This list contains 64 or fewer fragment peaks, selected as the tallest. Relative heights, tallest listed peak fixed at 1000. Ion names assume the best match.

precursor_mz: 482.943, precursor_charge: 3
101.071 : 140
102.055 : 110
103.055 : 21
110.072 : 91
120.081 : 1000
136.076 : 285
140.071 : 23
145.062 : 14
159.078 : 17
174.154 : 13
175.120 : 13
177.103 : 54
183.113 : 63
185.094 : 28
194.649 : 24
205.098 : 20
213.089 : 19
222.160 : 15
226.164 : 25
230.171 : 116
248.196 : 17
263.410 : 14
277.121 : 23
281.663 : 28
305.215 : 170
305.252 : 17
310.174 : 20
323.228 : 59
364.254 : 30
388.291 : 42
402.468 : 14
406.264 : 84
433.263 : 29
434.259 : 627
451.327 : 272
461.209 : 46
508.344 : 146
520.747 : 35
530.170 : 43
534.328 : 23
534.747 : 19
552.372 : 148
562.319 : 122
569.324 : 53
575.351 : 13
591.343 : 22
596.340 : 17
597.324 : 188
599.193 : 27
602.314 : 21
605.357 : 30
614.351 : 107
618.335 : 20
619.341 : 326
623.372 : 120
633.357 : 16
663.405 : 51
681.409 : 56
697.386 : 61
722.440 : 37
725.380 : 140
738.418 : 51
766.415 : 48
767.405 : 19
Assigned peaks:
* 451.33 = y1
* 226.16 = y1++
* 552.37 = y2
* 681.41 = y3
* 434.26 = b1
* 562.32 = b2
* 619.34 = b3
* 766.42 = b4
* 663.41 = y3-H2O
* 602.31 = b3-NH3
* 406.26 = a1
* 534.33 = a2
* 591.34 = a3
* 738.42 = a4
* 177.10 = internal GF-CO
* 205.10 = internal GF
* 277.12 = internal FE
* 101.07 = Q immonium
* 102.06 = E immonium
* 120.08 = F immonium
* 305.22 = intact tag
Sequence: (+304.21)-EQGFETK(+304.21) (0.99)
Modifications: a TMTpro tag on the N-terminus and a TMTpro tag on K7 | Matched intensity: 61% | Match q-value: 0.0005 | Protein's organism: Mus musculus | Measured neutral mass: 1445.807 Da | Residues whose order the peaks leave open: none

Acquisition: The analysed material came from Mus musculus. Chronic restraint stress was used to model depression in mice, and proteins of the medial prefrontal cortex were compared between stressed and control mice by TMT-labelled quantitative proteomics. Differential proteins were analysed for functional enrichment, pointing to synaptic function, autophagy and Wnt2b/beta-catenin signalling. Sample details: material: medial prefrontal cortex. Protease: trypsin. Spectra from Orbitrap Fusion Lumos.